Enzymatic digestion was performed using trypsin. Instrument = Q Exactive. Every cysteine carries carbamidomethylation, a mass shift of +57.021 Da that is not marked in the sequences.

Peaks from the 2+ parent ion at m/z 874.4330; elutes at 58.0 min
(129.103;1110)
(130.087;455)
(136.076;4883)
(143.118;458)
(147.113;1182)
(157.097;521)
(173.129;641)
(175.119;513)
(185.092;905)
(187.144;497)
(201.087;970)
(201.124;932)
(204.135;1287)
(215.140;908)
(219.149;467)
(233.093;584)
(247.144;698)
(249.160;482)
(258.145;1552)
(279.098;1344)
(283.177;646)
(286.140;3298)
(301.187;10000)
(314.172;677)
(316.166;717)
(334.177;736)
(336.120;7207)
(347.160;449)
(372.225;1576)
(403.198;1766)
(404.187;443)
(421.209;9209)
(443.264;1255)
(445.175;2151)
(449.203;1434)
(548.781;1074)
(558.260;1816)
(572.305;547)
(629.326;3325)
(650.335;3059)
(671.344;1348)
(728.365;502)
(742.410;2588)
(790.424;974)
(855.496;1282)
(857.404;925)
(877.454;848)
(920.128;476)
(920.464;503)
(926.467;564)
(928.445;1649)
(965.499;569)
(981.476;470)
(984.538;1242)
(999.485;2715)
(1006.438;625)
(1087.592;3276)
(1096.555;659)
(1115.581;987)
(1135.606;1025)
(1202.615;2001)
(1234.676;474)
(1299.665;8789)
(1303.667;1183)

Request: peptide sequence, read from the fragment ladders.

Given a precursor m/z of 874.4330 and a charge of 2+, the neutral mass equals 1746.851 Da.

Reading from the C-terminal end, the y series starts at water plus a proton (19.018):
y1 147.113: +128.095 = K
y2 204.135: +57.022 = G
y3 301.187: +97.052 = P
y4 372.225: +71.038 = A
y5 443.264: +71.039 = A
y6 572.305: +129.041 = E
y7 629.326: +57.021 = G
y8 742.410: +113.084 = L/I
y9 855.496: +113.086 = L/I
y10 984.538: +129.042 = E
y11 1115.581: +131.043 = M
y12 1202.615: +87.034 = S
y13 1299.665: +97.050 = P
Step from the last y ion to MH+: 448.19 = a stretch of undetermined residues

Beginning at a proton (1.007), read the b ions from the N-terminus:
b2 279.098: +278.091 = a gap that fits D + Y, or F + M, or M + M(+15.99) (order open)
b3 336.120: +57.022 = G
b4 449.203: +113.083 = L/I

Together the steps give <gap 278.091>GLPSMELLGEAAPGK, with each open stretch written as its mass. Mass does not tell L from I, so L stands for either.

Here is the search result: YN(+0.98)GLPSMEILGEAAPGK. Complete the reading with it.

278.091: YN(+0.98), 278.090 by calculation
The peptide's calculated mass is 1746.850 Da.

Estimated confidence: secure, 98%
Fragment ions:
| m/z | ion |
|---|---|
| 301.187 | y3 |
| 421.209 | a4 |
| 1299.665 | y13 |
| 336.120 | b3 |
| 136.076 | imm Y |
| 629.326 | y7 |
| 286.140 | int(N(+0.98)GL) |
| 650.335 | y13(2+) |
| 742.410 | y8 |
| 445.175 | int(PSME) |
| 1202.615 | y12 |
| 558.260 | int(PSMEI) |
| 372.225 | y4 |
| 449.203 | b4 |
| 671.344 | int(PSMEIL) |
| 279.098 | b2 |
| 204.135 | y2 |
| 855.496 | y9 |
| 443.264 | y5 |
| 984.538 | y10 |
| 147.113 | y1 |
| 129.103 | y1-H2O |
| 1115.581 | y11 |
| 201.087 | int(EA) |
| 185.092 | int(PS) |
| 283.177 | y3-H2O |
| 572.305 | y6 |
| 157.097 | int(PS-CO) |
| 130.087 | y1-NH3 |